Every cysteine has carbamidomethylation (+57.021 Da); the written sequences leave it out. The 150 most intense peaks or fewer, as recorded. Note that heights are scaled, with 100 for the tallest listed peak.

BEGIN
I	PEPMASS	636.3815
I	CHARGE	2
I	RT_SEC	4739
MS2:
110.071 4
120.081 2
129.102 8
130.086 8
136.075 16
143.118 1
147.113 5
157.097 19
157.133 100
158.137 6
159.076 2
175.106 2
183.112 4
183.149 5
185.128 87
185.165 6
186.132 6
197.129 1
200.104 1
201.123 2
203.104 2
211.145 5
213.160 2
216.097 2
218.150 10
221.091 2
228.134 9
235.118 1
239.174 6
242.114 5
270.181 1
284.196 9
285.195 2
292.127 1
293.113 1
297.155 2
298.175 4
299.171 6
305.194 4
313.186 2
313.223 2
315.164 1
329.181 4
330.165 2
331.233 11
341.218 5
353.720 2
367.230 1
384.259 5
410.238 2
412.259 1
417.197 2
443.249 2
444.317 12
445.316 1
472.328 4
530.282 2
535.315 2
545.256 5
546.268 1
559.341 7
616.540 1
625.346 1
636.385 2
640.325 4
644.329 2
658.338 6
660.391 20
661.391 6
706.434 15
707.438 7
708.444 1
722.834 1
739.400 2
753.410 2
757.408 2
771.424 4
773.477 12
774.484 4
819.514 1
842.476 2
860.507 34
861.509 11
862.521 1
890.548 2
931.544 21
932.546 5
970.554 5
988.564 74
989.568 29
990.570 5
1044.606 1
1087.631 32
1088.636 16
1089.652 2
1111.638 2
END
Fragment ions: y1-H2O at 129.102, y1-NH3 at 130.086, y1 at 147.113, int VG at 157.097, a2 at 157.133, a2 isotope at 158.137, int AS at 159.076, b2 at 185.128, int IV-CO at 185.165, b2 isotope at 186.132, y2-NH3 at 201.123, int IV at 213.160, int GAS at 216.097, y2 at 218.150, int VGA at 228.134, int IVG at 270.181, b3 at 284.196, y3-H2O at 313.223, int VGAS at 315.164, int GASL at 329.181, int LTD at 330.165, y3 at 331.233, b4 at 341.218, a5 at 384.259, b5 at 412.259, int SLTD at 417.197, int LTDI at 443.249, y4 at 444.317, y4 isotope at 445.316, y11-H2O++ at 535.315, y5 at 559.341, prec++ at 636.385, y6 at 660.391, y6 isotope at 661.391, y7 at 773.477, y7 isotope at 774.484, y8 at 860.507, y8 isotope at 861.509, y9 at 931.544, y9 isotope at 932.546, y10-H2O at 970.554, y10 at 988.564, y10 isotope at 989.568, y10 2nd isotope at 990.570, y11 at 1087.631, y11 isotope at 1088.636
Candidates:
1. AIVGASLTDILAK (prob. 99%)
PTMs: none
Formula: C57H102N14O18
Calculated mass: 1270.7497 Da
Explained intensity: 80%
Protein match: Large ribosomal subunit protein eL24 (100118205, A0A7M7IWY5)
Location: 81-93
Species: Nasonia vitripennis
Stretches of unproven order: A1-I2

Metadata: The sample derives from Nasonia vitripennis. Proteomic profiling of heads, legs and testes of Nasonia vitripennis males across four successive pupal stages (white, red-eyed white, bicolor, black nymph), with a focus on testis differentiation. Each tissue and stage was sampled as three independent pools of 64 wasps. Cleaved with trypsin. Source instrument: Q Exactive HF.